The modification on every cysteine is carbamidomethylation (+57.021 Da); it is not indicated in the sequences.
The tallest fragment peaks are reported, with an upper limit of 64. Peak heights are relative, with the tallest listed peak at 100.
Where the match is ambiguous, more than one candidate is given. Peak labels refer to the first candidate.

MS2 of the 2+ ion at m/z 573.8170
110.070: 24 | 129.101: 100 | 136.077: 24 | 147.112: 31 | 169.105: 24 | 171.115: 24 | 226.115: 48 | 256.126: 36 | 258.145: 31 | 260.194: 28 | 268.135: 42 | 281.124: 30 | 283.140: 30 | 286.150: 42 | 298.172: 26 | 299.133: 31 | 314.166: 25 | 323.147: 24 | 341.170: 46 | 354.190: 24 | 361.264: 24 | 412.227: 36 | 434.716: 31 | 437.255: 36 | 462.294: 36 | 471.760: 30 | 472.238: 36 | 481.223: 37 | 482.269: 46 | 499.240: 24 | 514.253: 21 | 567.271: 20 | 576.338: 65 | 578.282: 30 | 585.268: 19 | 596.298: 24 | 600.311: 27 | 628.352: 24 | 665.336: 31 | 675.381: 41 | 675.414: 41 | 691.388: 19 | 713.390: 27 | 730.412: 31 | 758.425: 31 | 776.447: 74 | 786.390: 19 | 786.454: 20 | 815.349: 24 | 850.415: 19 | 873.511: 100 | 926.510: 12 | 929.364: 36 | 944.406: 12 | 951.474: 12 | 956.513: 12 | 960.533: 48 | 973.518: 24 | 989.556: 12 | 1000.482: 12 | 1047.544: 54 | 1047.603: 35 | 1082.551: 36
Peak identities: 129.101 [y1-H2O], 147.112 [y1], 256.126 [b3-H2O], 260.194 [y2], 437.255 [y8^2], 462.294 [y4], 471.760 [y9-H2O^2], 472.238 [b5], 576.338 [y5], 675.414 [y6], 776.447 [y7], 786.390 [b8], 873.511 [y8], 960.533 [y9]
Suggested sequence: VSSPTVNTTLK 99%
Mods: none; Molecular formula: C49H87N13O18; Monoisotopic mass: 1145.6292 Da; Share of listed intensity explained: 33%; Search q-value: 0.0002; Protein match: Kinesin light chain 4 (Klc4, Q9DBS5); Residues: 458-468; Organism: Mus musculus; Measured neutral mass: 1145.619 Da; Order taken from the database: V1-S2

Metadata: Organism of origin: Mus musculus. Sample details: material: testis; genotype: pAcr-EGFP transgenic; extract: anti-GFP immunoprecipitation. The protease used was trypsin. Measurements were performed with TripleTOF 5600 as the instrument.